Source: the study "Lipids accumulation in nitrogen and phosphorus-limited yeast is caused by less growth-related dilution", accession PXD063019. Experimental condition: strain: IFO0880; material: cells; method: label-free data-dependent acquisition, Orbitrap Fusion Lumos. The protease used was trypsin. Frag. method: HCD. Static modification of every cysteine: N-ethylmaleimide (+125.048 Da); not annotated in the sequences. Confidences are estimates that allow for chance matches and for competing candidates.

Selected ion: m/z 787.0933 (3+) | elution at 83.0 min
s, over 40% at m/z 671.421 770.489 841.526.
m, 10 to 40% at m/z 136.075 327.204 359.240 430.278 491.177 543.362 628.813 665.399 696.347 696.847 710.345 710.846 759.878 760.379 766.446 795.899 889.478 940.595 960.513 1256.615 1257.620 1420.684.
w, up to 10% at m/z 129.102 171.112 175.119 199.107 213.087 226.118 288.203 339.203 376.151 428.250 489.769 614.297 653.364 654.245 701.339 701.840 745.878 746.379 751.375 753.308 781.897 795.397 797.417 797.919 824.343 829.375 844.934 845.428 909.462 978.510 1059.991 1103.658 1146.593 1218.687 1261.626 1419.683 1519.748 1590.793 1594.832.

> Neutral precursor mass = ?
(m/z − 1.00728) × 3 = 2358.258 Da.

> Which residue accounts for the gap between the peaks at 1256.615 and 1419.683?
It works out to 163.068, which fits tyrosine (Y) (residue mass 163.063).

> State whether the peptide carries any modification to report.
No modification to report.

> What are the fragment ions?
y1+ +R at 175.119; y2+ +L at 288.203; y3+ +A at 359.240; y4+ +A at 430.278; y5+ +L at 543.362; y6+ +Q at 671.421; y7+ +V at 770.489; y8+ +A at 841.526; y9+ +V at 940.595; y10+ +Y at 1103.658; y11+ +D at 1218.687; y14++ +PDY at 797.417; b2+ +TP at 199.107; b4+ +TK at 428.250; b6+ +PQ at 653.364; b7+ +I at 766.446; b9++ +PD at 489.769; b11+ +YD at 1256.615; b11++ at 628.813; b12+ +Y at 1419.683; b12++ at 710.345; b13++ +V at 759.878; b14++ +A at 795.397; b15++ +V at 844.934; b9-H2O+ at 960.513; b12-H2O++ at 701.339; a2+ at 171.112; internal-PD at 213.087; internal-PQ at 226.118; internal-PTK at 327.204; internal-PQI at 339.203; internal-PDY at 376.151; internal-PDYD at 491.177; internal-PDYDY at 654.245; internal-PTKPQI at 665.399; internal-PDYDYV at 753.308; immonium Y at 136.075; b12-H2O++ iso1 at 701.840; b12++ iso1 at 710.846; b13++ iso1 at 760.379; b14++ iso1 at 795.899; y14++ iso1 at 797.919; b15++ iso1 at 845.428; b11+ iso1 at 1257.620; b12+ iso1 at 1420.684

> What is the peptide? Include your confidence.
TPTKPQIPDYDYVAVQLAALR (confidence 0.99)

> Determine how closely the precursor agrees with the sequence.
Calculated m/z 787.0934 implies an error of -0.1 ppm.

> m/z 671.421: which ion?
What appears at m/z 671.421 is y6+, namely the last 6 residues (QLAALR), charge 1+.

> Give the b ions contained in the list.
b2, b4, b6, b7, b9, b11, b12, b13, b14 and b15.

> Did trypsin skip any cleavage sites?
None were missed.